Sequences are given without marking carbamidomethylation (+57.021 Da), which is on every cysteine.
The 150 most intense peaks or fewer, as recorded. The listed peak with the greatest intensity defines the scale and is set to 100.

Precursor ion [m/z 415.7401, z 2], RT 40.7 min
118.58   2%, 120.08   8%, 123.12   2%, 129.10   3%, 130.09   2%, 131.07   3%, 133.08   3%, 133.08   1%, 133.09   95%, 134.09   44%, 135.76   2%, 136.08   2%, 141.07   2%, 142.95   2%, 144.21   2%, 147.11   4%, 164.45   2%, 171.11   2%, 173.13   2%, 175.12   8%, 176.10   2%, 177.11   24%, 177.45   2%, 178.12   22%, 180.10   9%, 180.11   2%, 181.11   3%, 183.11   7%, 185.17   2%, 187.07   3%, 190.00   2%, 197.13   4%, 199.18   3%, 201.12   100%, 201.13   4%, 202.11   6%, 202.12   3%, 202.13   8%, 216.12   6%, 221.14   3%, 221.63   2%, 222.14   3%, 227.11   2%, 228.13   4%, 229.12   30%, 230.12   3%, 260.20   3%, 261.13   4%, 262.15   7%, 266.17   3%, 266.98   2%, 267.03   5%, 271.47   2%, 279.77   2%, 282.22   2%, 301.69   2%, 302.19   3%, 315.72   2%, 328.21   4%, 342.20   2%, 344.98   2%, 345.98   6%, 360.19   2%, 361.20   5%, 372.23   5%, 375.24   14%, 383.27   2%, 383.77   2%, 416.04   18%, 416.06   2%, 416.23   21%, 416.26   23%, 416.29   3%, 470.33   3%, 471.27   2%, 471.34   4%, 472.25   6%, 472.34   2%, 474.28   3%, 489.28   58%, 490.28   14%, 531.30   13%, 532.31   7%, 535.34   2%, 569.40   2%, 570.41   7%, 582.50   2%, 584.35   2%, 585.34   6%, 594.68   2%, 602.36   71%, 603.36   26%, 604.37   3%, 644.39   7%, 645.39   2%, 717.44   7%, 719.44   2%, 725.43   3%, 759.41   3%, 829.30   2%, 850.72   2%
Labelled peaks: 201.12 is a2, 602.36 is y5, 489.28 is y4, 229.12 is b2, 603.36 is y5+i, 375.24 is y3, 490.28 is y4+i, 175.12 is y1, 262.15 is y2, 585.34 is y5-NH3, 472.25 is y4-NH3, 228.13 is LN internal, 230.12 is b2+i, 604.37 is y5+2i, 584.35 is y5-H2O, 342.20 is b3, 301.69 is y5(2+), 471.27 is y4-H2O
Peptide call: DLLNLSR, fairly high, 95%
Modifications: none
Precursor mass error: -0.1 ppm
Cleavages seen: 5 of 6
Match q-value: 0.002
From protein: Proline-serine-threonine phosphatase-interacting protein 2 (PSTPIP2, Q9H939)
Location: 55-61
Taxon: Homo sapiens
Observed mass: 829.466 Da

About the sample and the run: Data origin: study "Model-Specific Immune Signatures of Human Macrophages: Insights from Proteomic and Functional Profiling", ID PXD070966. The sample was prepared from Homo sapiens. Conditions of this sample: material: PBMC-derived macrophages; treatment: IFN-gamma; dose: 10 ng/mL; time: 48 h; medium: RPMI-1640 with 5% human serum and M-CSF. The protein sample was treated with trypsin for digestion. Spectra were acquired by HCD fragmentation; the instrument was Orbitrap Exploris 480.